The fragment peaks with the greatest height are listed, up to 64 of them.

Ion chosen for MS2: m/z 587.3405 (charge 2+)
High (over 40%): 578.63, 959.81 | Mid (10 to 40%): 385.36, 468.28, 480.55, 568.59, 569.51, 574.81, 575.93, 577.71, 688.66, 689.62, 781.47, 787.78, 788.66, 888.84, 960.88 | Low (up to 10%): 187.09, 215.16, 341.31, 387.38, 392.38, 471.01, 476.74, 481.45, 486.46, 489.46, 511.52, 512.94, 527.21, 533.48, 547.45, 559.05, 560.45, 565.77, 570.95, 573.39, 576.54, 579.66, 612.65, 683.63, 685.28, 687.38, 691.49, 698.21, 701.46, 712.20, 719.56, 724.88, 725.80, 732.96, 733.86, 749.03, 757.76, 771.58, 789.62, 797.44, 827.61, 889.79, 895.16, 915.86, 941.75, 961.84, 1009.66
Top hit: DVATVDSILLK
Chance of being right: 99%
Modified residues: none
Mass error: +1.0 ppm
Matched intensity: 48%
Backbone bonds with an ion: 4 of 10
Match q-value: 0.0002
Observed mass: 1172.666 Da
Fragment ions: {"578.63": "parent-H2O^2", "959.81": "y9", "960.88": "y9 M+1", "688.66": "y6", "787.78": "y7", "888.84": "y8", "480.55": "y9^2", "788.66": "y7 M+1", "689.62": "y6 M+1", "387.38": "b4", "573.39": "y5 or a6", "889.79": "y8 M+1", "215.16": "b2", "941.75": "y9-H2O"}

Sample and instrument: In terms of species, the sample is from Selaginella moellendorffii. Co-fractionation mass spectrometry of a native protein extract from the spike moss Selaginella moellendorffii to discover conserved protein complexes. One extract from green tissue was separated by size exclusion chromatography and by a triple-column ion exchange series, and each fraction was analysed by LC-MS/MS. Cleaved with trypsin. Run on Orbitrap Fusion Lumos. Expect fragment mass errors of up to 0.5 m/z.